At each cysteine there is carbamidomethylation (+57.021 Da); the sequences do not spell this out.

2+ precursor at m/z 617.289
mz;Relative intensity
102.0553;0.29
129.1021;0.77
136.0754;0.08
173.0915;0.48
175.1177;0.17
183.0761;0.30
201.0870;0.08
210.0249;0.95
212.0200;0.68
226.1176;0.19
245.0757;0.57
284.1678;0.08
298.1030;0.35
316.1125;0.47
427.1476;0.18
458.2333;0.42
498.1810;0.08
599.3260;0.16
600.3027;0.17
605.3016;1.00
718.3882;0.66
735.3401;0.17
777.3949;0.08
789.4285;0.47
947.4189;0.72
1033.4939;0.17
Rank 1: EADEALFSSHK, 99%
Mods: none | Elemental formula: C53H80N14O20 | Calculated monoisotopic mass: 1232.5673 Da | Matched intensity: 65% | Bond coverage: 7 of 10 | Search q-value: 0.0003 | Source protein: Uncharacterized protein (PP_1788, Q88LY8) | Position in protein: 241-251 | Species: Pseudomonas putida | Measured neutral mass: 1232.563 Da
Identified fragments: {"284.17": "y2", "458.23": "y4", "605.30": "y5", "718.39": "y6", "789.43": "y7", "1033.49": "y9", "201.09": "b2", "316.11": "b3", "129.10": "y1-H2O", "183.08": "b2-H2O", "298.10": "b3-H2O", "427.15": "b4-H2O", "498.18": "b5-H2O", "102.06": "a1", "173.09": "a2", "245.08": "internal DE"}

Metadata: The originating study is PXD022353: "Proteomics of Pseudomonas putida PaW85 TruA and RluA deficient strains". The sample was sourced from Pseudomonas putida KT2440. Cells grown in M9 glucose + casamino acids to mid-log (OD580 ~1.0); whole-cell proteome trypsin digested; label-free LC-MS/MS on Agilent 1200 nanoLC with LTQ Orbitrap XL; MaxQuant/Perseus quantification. Sample details: strain: PaW85 (KT2440 isogenic); material: whole cells; genotype: rluA deletion; medium: M9 glucose + casamino acids; time: mid-log phase. Proteins were proteolysed with trypsin. MS used: LTQ Orbitrap XL.